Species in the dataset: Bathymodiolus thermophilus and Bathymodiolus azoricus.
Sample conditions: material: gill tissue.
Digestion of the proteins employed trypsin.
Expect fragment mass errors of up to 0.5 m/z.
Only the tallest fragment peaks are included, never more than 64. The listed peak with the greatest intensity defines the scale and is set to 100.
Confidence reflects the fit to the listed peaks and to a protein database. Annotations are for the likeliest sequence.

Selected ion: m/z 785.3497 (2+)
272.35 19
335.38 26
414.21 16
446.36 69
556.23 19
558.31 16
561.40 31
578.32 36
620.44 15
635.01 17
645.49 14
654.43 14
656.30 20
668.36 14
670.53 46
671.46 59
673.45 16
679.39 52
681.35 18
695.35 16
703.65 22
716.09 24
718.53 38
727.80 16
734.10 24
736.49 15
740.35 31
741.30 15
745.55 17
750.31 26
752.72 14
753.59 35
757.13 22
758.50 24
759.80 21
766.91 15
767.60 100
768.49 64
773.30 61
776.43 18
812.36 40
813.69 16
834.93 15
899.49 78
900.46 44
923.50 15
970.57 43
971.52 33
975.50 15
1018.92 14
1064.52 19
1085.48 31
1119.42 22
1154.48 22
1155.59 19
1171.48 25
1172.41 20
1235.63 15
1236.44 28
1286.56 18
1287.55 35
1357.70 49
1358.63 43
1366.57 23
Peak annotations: 899.49 is y8, 671.46 is b7, 679.39 is y13++, 1357.70 is y13, 900.46 is y8 isotope, 970.57 is y9, 1358.63 is y13 isotope, 812.36 is y7, 578.32 is y5, 971.52 is y9 isotope, 335.38 is y3, 1171.48 is y11, 758.50 is b8, 1366.57 is b13, 1154.48 is y11-NH3, 1172.41 is y11 isotope, 1155.59 is y11-NH3 isotope, 776.43 is precursor-H2O++, 1286.56 is y12, 1235.63 is b12, 975.50 is b10-NH3, 654.43 is b7-NH3
Best hit: VIADSNASSM[Oxidation]QDMGK, probability 0.99
PTMs: oxidation on M10; Elemental formula: C61H104N18O26S2; Theoretical neutral mass: 1568.6811 Da; Explained intensity: 39%; Bond coverage: 9 of 14; Measured neutral mass: 1568.685 Da